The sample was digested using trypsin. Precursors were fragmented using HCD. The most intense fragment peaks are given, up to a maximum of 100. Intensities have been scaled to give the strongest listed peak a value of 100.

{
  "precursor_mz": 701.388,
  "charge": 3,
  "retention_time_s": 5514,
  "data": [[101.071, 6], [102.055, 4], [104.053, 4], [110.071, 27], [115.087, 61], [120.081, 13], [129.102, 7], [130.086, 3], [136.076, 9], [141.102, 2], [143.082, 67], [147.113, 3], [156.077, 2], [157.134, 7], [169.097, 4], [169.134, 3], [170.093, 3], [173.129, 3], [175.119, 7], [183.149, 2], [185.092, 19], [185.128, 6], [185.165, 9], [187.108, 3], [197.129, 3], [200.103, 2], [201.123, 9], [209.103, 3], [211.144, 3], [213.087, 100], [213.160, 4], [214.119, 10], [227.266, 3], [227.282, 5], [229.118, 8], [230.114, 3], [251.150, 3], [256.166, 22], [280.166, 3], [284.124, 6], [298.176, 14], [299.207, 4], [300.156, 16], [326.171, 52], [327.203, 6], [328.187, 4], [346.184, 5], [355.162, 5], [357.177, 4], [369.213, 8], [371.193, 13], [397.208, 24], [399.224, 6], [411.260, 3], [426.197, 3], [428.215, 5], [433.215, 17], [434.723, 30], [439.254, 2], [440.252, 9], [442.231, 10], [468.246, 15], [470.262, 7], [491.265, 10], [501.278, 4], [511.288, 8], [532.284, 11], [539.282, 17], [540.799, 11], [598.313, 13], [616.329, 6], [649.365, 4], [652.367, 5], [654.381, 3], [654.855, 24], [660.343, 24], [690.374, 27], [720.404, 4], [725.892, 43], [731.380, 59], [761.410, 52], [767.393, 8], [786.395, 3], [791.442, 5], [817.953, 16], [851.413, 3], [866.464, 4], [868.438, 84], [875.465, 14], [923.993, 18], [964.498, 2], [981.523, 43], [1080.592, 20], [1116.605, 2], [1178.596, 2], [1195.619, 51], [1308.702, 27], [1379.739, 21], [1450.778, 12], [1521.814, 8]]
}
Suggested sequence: [Carbamyl]-VLPDIAAAIDVIHAQVSGGGR
Probability correct: 0.80
Precursor neutral mass: 2101.142 Da
Assigned peaks:
m/z 101.071: Imm-Q
m/z 110.071: Imm-H
m/z 115.087: a(1)
m/z 143.082: b(1)
m/z 157.134: IA-CO internal
m/z 169.097: VS-H2O internal
m/z 175.119: y(1)
m/z 183.149: LP-CO internal
m/z 185.092: PD-CO internal
m/z 185.128: IA internal
m/z 185.165: VI-CO internal
m/z 187.108: VS internal
m/z 200.103: AQ internal
m/z 201.123: DI-CO internal
m/z 209.103: HA internal
m/z 211.144: LP internal
m/z 213.087: PD internal
m/z 213.160: VI internal
m/z 214.119: AAA internal
m/z 229.118: DI internal
m/z 251.150: IH internal
m/z 256.166: b(2)
m/z 300.156: DIA internal
m/z 326.171: LPD internal
m/z 327.203: IAAA internal
m/z 328.187: IDV internal
m/z 346.184: y(4)
m/z 371.193: DIAA internal
m/z 397.208: PDIA internal
m/z 399.224: AIDV internal
m/z 433.215: y(5)
m/z 434.723: y(9)++
m/z 439.254: LPDI internal
m/z 440.252: a(4)
m/z 468.246: b(4)
m/z 491.265: y(10)++
m/z 532.284: y(6)
m/z 539.282: PDIAAA internal
m/z 540.799: y(11)++
m/z 598.313: y(12)++
m/z 616.329: y(19)+++
m/z 652.367: b(6)
m/z 654.855: y(13)++
m/z 660.343: y(7)
m/z 690.374: y(14)++
m/z 725.892: y(15)++
m/z 731.380: y(8)
m/z 761.410: y(16)++
m/z 817.953: y(17)++
m/z 851.413: y(9)-NH3
m/z 866.464: y(18)-H2O++
m/z 868.438: y(9)
m/z 875.465: y(18)++
m/z 923.993: y(19)++
m/z 981.523: y(10)
m/z 1080.592: y(11)
m/z 1178.596: y(12)-NH3
m/z 1195.619: y(12)
m/z 1308.702: y(13)
m/z 1379.739: y(14)
m/z 1450.778: y(15)
m/z 1521.814: y(16)